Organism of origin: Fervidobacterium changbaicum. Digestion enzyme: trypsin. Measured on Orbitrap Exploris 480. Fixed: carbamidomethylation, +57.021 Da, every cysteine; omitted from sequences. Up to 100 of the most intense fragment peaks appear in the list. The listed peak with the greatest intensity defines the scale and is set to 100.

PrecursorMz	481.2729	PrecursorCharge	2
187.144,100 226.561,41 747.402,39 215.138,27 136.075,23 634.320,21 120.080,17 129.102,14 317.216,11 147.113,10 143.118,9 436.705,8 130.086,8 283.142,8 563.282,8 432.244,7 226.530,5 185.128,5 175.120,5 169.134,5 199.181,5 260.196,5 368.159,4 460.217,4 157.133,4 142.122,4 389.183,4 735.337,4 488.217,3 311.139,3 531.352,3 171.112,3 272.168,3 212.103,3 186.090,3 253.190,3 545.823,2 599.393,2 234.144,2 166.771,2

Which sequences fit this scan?
1. TLLAMDGIK | 0.99

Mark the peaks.
147.113: y1 | 260.196: y2 | 317.216: y3 | 432.244: y4 | 563.282: y5 | 634.320: y6 | 747.402: y7 | 215.138: b2 | 129.102: y1-H2O | 130.086: y1-NH3 | 187.144: a2 | 143.118: internal GI-CO | 157.133: internal LA-CO | 171.112: internal GI | 185.128: internal LA